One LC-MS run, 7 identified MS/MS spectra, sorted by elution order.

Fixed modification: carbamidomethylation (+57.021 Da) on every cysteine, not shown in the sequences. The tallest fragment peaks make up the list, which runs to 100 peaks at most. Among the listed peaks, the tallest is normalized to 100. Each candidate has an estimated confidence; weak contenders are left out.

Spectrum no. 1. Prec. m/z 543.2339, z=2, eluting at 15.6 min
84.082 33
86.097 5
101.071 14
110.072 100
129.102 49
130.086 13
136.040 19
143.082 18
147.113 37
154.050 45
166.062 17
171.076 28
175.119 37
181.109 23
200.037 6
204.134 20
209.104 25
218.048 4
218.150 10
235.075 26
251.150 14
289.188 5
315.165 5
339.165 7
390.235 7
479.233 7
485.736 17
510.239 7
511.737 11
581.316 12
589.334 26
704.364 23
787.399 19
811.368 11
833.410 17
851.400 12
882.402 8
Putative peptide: SM(+15.99)M(+15.99)DAQTAAK (prob. 99%)
Theoretical neutral mass: 1084.4529 Da
Mass error: +0.3 ppm
Taxon: Leishmania mexicana
Annotation: 147.113 -> y1; 218.150 -> y2; 289.188 -> y3; 390.235 -> y4; 589.334 -> y6; 704.364 -> y7; 851.400 -> y8; 235.075 -> b2; 129.102 -> y1-H2O; 130.086 -> y1-NH3; 787.399 -> y8-CH4SO; 171.076 -> b2-CH4SO; 84.082 -> Imm-K-NH3; 101.071 -> Imm-Q

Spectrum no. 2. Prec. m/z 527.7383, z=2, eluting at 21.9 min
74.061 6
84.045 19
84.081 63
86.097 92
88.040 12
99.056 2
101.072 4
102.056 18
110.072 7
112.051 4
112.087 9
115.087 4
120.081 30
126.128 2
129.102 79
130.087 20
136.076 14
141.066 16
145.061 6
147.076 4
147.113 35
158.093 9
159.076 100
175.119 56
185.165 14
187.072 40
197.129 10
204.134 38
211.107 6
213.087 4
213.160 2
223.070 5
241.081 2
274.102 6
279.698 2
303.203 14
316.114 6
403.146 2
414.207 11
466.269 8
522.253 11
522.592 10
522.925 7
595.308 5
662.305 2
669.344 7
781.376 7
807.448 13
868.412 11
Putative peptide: DASGEEYVGK (prob. 99%)
Theoretical neutral mass: 1053.4615 Da
Mass error: +0.5 ppm
Taxon: Leishmania mexicana
Annotation: 147.113 -> y1; 204.134 -> y2; 303.203 -> y3; 466.269 -> y4; 595.308 -> y5; 781.376 -> y7; 868.412 -> y8; 187.072 -> b2; 274.102 -> b3; 129.102 -> y1-H2O; 130.087 -> y1-NH3; 88.040 -> a1; 159.076 -> a2; 316.114 -> int(GEE); 403.146 -> int(SGEE); 84.045 -> Imm-E-H2O; 84.081 -> Imm-K-NH3; 102.056 -> Imm-E; 136.076 -> Imm-Y

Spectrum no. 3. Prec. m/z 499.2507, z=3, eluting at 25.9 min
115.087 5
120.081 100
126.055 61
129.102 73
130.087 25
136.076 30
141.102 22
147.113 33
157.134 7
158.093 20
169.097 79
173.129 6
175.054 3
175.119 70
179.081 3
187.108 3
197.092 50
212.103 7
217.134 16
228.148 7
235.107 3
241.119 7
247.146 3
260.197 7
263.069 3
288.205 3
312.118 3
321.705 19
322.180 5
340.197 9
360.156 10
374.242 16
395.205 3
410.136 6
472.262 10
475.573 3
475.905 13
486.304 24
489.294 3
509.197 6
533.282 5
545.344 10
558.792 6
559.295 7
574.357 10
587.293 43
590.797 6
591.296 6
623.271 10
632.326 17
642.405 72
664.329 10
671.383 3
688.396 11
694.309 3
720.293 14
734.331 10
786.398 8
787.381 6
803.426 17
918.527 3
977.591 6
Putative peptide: APFDM(+15.99)FEPNKKR (prob. 90%) or RAPFDM(+15.99)FEPNKK (prob. 10%)
Theoretical neutral mass: 1494.7289 Da
Mass error: +0.9 ppm
Taxon: Leishmania mexicana
Annotation (best match): 175.119 -> y1; 545.344 -> y4; 642.405 -> y5; 321.705 -> y5++; 918.527 -> y7; 533.282 -> y8++; 590.797 -> y9++; 664.329 -> y10++; 475.573 -> y11+++; 169.097 -> b2; 158.093 -> y1-NH3; 558.792 -> y9-CH4SO++; 632.326 -> y10-CH4SO++; 141.102 -> a2; 340.197 -> int(PNK); 360.156 -> int(PFD); 410.136 -> int(FDM(+15.99)); 120.081 -> Imm-F; 559.295 -> y9-CH4SO++ iso1; 591.296 -> y9++ iso1

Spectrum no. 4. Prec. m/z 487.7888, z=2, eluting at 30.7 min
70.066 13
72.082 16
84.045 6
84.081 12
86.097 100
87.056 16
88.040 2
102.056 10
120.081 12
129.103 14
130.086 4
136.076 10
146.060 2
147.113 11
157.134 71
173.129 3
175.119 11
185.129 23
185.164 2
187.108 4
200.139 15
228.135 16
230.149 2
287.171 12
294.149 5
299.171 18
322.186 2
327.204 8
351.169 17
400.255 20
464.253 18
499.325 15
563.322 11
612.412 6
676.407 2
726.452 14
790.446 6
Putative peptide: ALNLVLGM(+15.99)K (prob. 99%)
Theoretical neutral mass: 973.5630 Da
Mass error: +0.0 ppm
Annotation: 147.113 -> y1; 294.149 -> y2; 351.169 -> y3; 464.253 -> y4; 563.322 -> y5; 676.407 -> y6; 790.446 -> y7; 185.129 -> b2; 299.171 -> b3; 129.103 -> y1-H2O; 130.086 -> y1-NH3; 230.149 -> y2-CH4SO; 287.171 -> y3-CH4SO; 400.255 -> y4-CH4SO; 499.325 -> y5-CH4SO; 612.412 -> y6-CH4SO; 726.452 -> y7-CH4SO; 157.134 -> a2; 200.139 -> int(LN-CO); 228.135 -> int(LN); 327.204 -> int(NLV); 72.082 -> Imm-V; 84.081 -> Imm-K-NH3; 86.097 -> Imm-L/I; 87.056 -> Imm-N

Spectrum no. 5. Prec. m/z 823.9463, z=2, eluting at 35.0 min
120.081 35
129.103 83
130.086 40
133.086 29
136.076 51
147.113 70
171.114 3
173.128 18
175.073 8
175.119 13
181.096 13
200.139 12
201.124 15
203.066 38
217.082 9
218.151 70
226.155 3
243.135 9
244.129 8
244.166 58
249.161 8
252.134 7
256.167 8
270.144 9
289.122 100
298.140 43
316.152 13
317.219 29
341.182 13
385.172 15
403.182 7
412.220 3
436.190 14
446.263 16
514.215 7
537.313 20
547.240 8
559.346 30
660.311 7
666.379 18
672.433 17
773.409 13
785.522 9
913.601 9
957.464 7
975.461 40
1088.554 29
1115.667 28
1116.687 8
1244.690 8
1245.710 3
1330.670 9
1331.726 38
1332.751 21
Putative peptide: DSLSESDKIILEVAK (prob. 99%)
Theoretical neutral mass: 1645.8774 Da
Mass error: +0.4 ppm
Taxon: Leishmania mexicana
Annotation: 147.113 -> y1; 218.151 -> y2; 317.219 -> y3; 446.263 -> y4; 559.346 -> y5; 672.433 -> y6; 785.522 -> y7; 913.601 -> y8; 1115.667 -> y10; 1244.690 -> y11; 1331.726 -> y12; 666.379 -> y12++; 203.066 -> b2; 316.152 -> b3; 403.182 -> b4; 975.461 -> b9; 1088.554 -> b10; 1330.670 -> b12; 129.103 -> y1-H2O; 130.086 -> y1-NH3; 200.139 -> y2-H2O; 201.124 -> y2-NH3; 298.140 -> b3-H2O; 385.172 -> b4-H2O; 514.215 -> b5-H2O; 957.464 -> b9-H2O; 175.073 -> a2; 171.114 -> int(VA); 217.082 -> int(SE); 243.135 -> int(LE); 244.129 -> int(DK)

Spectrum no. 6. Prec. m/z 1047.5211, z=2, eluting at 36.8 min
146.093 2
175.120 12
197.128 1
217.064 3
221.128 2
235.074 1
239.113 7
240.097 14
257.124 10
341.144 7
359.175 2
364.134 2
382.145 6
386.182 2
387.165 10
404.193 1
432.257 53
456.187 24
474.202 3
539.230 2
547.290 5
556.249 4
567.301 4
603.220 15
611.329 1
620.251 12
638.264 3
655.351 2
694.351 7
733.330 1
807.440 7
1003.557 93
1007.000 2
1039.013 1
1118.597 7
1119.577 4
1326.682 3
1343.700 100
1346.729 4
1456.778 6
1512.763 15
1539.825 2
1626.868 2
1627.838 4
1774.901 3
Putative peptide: QQFSM(+15.99)IPQDPVLFDGTVR (prob. 99%)
Theoretical neutral mass: 2093.0252 Da
Mass error: +1.2 ppm
Annotation: 175.120 -> y1; 432.257 -> y4; 547.290 -> y5; 694.351 -> y6; 807.440 -> y7; 1003.557 -> y9; 1118.597 -> y10; 1343.700 -> y12; 1456.778 -> y13; 257.124 -> b2; 404.193 -> b3; 638.264 -> b5; 1326.682 -> y12-NH3; 1539.825 -> y14-CH4SO; 239.113 -> b2-H2O; 240.097 -> b2-NH3; 386.182 -> b3-H2O; 387.165 -> b3-NH3; 474.202 -> b4-NH3; 620.251 -> b5-H2O; 733.330 -> b6-H2O; 1039.013 -> prec-NH3++; 197.128 -> int(PV); 217.064 -> int(SM(+15.99)-H2O); 235.074 -> int(SM(+15.99)); 341.144 -> int(PQD); 364.134 -> int(FSM(+15.99)-H2O); 382.145 -> int(FSM(+15.99))

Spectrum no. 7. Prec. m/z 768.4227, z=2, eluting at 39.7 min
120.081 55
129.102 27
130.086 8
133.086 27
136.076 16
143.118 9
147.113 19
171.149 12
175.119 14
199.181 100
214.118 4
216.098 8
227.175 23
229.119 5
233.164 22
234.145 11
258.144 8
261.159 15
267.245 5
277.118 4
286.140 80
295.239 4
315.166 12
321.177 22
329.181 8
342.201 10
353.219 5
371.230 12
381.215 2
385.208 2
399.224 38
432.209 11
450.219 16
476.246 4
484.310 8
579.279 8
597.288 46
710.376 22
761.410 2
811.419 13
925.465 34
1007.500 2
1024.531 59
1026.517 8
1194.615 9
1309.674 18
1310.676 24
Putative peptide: LLDGIVNTIFESSK (prob. 99%)
Theoretical neutral mass: 1534.8243 Da
Mass error: +4.3 ppm
Taxon: Leishmania mexicana
Annotation: 147.113 -> y1; 234.145 -> y2; 321.177 -> y3; 450.219 -> y4; 597.288 -> y5; 710.376 -> y6; 811.419 -> y7; 925.465 -> y8; 1024.531 -> y9; 1309.674 -> y12; 227.175 -> b2; 342.201 -> b3; 399.224 -> b4; 129.102 -> y1-H2O; 130.086 -> y1-NH3; 432.209 -> y4-H2O; 579.279 -> y5-H2O; 1007.500 -> y9-NH3; 381.215 -> b4-H2O; 199.181 -> a2; 371.230 -> a4; 214.118 -> int(VN); 216.098 -> int(NT); 229.119 -> int(LD); 233.164 -> int(IF-CO); 261.159 -> int(IF); 277.118 -> int(FE); 286.140 -> int(LDG); 315.166 -> int(VNT); 329.181 -> int(NTI); 385.208 -> int(DGIV); 120.081 -> Imm-F; 1310.676 -> y12 iso1

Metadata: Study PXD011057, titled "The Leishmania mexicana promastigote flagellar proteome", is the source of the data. Biological source: Leishmania mexicana MHOM/GT/2001/U1103. The study defines the protein composition of the Leishmania mexicana promastigote flagellum. Promastigotes were deflagellated by calcium shock and mechanical shearing; isolated flagella and deflagellated cell bodies were each split into detergent-soluble and detergent-insoluble fractions, and the four fractions were compared by label-free spectral index quantitation (SINQ) to find proteins enriched in each. Sample conditions: run type: fraction series; time: promastigote stage; material: deflagellated cell bodies; extract: detergent-soluble (1% octylglucoside supernatant); fraction: gel slice 3. Protease for the digest: trypsin. The spectra were recorded on Q Exactive.